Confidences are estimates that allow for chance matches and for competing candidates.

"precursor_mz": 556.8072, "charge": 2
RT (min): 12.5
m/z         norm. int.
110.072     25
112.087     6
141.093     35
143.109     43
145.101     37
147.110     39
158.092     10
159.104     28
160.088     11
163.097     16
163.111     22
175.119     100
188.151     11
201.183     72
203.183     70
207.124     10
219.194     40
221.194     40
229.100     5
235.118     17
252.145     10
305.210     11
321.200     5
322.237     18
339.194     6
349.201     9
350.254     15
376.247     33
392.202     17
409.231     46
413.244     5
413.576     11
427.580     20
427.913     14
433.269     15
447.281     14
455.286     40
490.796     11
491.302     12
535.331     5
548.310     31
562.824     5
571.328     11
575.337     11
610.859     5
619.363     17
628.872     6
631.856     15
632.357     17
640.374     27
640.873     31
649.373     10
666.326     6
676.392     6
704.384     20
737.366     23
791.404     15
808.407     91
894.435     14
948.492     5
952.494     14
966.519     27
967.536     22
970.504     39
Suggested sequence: (itraq8)-AAQEPHR
Est. probability: 95%
Monoisotopic mass: 1111.6041 Da
Error: -3.8 ppm
Intensity explained: 23%
Bonds covered: 5 of 6
Precursor neutral mass: 1111.600 Da
Termini: one end was not made by the enzyme
Peak identities: 175.119 (y1), 409.231 (y3), 666.326 (y5), 737.366 (y6), 376.247 (b1), 447.281 (b2), 575.337 (b3), 704.384 (b4), 158.092 (y1-NH3), 392.202 (y3-NH3), 676.392 (a4), 110.072 (imm. H), 112.087 (imm. R-NH3), 305.210 (whole tag)

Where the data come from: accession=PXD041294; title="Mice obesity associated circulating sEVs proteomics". Conditions of this sample: organism: Mus musculus; strain: C57BL/6; material: circulating small extracellular vesicles from blood; extract: ultracentrifugation-purified small extracellular vesicles, tryptic peptides; diet: control diet and high fat diet samples mixed (iTRAQ). Proteolysis: trypsin. Acquired on Q Exactive.